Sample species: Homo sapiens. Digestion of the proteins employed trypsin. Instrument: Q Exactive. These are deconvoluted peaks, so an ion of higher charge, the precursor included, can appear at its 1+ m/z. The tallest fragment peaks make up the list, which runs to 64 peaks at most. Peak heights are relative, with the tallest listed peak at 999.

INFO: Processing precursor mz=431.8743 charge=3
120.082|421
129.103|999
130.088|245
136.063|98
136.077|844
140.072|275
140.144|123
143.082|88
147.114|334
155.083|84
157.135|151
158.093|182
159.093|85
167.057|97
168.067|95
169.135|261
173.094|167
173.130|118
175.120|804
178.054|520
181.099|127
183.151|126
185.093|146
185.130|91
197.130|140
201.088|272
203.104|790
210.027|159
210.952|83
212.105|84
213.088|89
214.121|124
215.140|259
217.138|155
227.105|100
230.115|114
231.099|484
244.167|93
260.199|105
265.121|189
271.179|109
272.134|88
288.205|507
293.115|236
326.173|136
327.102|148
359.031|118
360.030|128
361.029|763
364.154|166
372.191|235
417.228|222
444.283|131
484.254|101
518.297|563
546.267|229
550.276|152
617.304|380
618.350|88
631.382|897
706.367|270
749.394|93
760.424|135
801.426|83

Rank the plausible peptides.
AEYEALAEQNR
Estimated probability: 99%

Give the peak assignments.
136.077 -> immonium Y, 158.093 -> y1-NH3+, 173.094 -> a2+, 175.120 -> y1+, 201.088 -> b2+, 265.121 -> y4-NH3++, 364.154 -> b3+, 417.228 -> y3+, 546.267 -> y4+, 617.304 -> y5+, 801.426 -> y7+

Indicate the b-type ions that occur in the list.
b2 and b3.

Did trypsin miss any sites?
Zero.

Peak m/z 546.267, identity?
Ion: y4+. m/z: 546.267. Corresponds to the last 4 residues (EQNR), charge 1+.